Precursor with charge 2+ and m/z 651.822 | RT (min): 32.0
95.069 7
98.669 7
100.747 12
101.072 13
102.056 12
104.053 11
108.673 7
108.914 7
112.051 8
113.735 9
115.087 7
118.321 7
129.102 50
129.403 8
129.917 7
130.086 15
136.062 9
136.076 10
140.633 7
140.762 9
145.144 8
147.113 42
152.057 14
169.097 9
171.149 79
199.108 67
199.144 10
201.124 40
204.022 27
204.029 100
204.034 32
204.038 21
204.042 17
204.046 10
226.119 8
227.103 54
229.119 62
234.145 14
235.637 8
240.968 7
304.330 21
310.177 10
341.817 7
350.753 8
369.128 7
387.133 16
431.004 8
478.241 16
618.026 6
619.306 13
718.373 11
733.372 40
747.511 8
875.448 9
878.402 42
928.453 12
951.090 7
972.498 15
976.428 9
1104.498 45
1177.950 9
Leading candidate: VVPEC(cam)VQEQSK, probability 99%
Intensity explained: 31%
Cleavages seen: 6 of 10
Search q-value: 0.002
Observed mass: 1301.629 Da
Interpreted peaks: 171.149 (a2); 129.102 (y1-H2O); 1104.498 (y9); 147.113 (y1); 878.402 (y7); 387.133 (internal PEC(cam)); 130.086 (y1-NH3); 234.145 (y2); 619.306 (y5); 101.072 (Imm-Q); 102.056 (Imm-E); 718.373 (y6); 199.144 (b2)

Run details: The digestion used trypsin. MS instrument: Q Exactive.